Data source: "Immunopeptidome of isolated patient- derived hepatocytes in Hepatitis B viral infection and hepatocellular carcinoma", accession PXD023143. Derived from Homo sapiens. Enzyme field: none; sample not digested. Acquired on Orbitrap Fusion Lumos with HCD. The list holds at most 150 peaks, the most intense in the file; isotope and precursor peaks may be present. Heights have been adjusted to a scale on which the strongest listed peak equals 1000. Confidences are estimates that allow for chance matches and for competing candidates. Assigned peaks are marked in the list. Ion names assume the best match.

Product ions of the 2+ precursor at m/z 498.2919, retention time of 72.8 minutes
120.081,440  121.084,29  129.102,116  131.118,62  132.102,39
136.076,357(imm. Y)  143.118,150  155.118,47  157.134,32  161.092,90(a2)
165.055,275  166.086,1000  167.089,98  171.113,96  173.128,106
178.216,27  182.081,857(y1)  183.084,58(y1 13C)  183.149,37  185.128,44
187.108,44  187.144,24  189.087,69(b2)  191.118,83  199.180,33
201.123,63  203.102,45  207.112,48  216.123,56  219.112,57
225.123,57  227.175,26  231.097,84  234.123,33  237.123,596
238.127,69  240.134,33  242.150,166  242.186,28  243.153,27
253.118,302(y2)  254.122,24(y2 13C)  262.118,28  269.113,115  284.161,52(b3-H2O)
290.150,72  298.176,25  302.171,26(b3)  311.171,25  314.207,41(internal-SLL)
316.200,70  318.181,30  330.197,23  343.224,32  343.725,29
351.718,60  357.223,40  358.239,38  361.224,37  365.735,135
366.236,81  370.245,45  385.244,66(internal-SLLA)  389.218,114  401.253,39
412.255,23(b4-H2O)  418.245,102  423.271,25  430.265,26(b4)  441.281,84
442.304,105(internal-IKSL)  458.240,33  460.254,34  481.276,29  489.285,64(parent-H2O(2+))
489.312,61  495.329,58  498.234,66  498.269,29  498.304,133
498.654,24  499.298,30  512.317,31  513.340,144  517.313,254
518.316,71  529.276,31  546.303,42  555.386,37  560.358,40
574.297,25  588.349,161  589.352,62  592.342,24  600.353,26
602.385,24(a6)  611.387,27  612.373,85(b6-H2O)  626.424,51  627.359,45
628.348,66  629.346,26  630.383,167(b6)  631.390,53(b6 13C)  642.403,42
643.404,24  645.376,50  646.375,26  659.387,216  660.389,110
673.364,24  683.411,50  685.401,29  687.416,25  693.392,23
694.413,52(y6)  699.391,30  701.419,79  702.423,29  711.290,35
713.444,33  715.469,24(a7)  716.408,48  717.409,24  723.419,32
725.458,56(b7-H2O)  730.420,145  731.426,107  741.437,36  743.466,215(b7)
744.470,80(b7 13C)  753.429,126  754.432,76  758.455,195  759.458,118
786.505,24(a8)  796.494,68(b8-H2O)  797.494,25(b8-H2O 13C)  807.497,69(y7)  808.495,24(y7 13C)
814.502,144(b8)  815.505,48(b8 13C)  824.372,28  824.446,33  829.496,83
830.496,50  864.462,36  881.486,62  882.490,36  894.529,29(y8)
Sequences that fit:
1. TSIKSLLAY - 99%
PTMs: none
Monoisotopic mass: 994.5699 Da
Error: -0.7 ppm
Explained intensity: 27%
Backbone bonds with an ion: 7 of 8
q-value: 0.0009
Source protein: Myeloid cell nuclear differentiation antigen (MNDA, P41218)
Residues: 23-31
Order taken from the database: S5-L6
Likely co-fragmented peptide: IQKAFAVAF [z=2] - y1 166.086 | y2 237.123 | b2 242.150 | b3 370.245 | b4 441.281 | b5 588.349 | b6 659.387 | y7 753.429 | b7 758.455 | b8 829.496 | y8 881.486